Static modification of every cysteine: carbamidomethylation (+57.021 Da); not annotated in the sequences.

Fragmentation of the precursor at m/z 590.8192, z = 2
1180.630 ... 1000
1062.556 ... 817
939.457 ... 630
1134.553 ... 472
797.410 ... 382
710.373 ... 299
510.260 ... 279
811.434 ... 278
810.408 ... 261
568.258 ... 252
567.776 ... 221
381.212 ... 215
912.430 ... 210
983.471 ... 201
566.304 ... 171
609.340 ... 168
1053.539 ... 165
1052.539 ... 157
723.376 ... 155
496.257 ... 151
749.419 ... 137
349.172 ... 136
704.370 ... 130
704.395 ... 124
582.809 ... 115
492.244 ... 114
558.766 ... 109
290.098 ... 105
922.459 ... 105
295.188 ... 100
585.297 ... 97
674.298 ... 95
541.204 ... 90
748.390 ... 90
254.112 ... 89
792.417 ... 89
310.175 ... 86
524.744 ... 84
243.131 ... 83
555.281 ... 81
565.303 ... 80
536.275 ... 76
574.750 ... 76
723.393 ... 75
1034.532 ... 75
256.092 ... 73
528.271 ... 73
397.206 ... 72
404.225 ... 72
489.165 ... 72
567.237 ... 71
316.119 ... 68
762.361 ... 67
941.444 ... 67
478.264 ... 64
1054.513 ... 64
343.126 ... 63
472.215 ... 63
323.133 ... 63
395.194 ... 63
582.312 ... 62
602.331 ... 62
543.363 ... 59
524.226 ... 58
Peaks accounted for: 496.257 = y4, 609.340 = y5, 723.376 = y6, 810.408 = y7, 939.457 = y8, 1052.539 = y9, 1034.532 = y9-H2O, 555.281 = b5-NH3, 582.312 = p-NH3++, 1180.630 = p, 1053.539 = y9 iso1
Proposed sequence: KLESNISFSR
Probability correct: 0.99
PTMs: none; Formula: C51H85N15O17; Monoisotopic mass: 1179.6248 Da; Share of listed intensity explained: 29%; Species: Schizosaccharomyces pombe; Observed mass: 1179.624 Da

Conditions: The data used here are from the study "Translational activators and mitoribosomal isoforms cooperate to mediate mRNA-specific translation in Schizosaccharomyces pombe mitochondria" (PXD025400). Sample organism: Schizosaccharomyces pombe 927. The peptides come from proteins digested with trypsin. The measurements were made on timsTOF Pro.